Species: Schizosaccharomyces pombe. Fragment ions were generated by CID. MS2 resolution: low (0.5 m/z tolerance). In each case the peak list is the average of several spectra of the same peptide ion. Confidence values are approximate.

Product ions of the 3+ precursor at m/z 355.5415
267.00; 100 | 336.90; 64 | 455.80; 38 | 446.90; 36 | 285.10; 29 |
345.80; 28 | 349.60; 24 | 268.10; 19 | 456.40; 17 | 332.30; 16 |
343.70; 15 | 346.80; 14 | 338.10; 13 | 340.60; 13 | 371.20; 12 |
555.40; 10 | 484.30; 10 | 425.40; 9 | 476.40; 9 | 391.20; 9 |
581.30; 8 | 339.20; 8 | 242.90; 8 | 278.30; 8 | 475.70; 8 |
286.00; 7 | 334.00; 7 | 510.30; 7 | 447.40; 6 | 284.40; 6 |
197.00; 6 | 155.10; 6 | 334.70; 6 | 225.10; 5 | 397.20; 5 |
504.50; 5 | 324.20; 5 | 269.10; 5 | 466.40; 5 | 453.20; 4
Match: GPELIALSHK
How sure: near certain
Runners-up: none
Formula: C48H81N13O14 | Explained intensity: 41% | From protein: Cell division control protein 73 (cdc73, Q9UUE7) | Position in protein: 247-256 | Organism: Schizosaccharomyces pombe
Matched peaks:
- b2, 155.10
- y5(2+), 278.30
- y6(2+), 334.70
- y9(3+), 336.90
- precursor-18(3+), 349.60
- y3, 371.20
- b8(2+) or y7(2+), 391.20
- b4, 397.20
- y8-18(2+), 446.90
- y8(2+), 455.80
- y4, 484.30
- y9(2+), 504.50
- b5, 510.30
- y5, 555.40
- b6, 581.30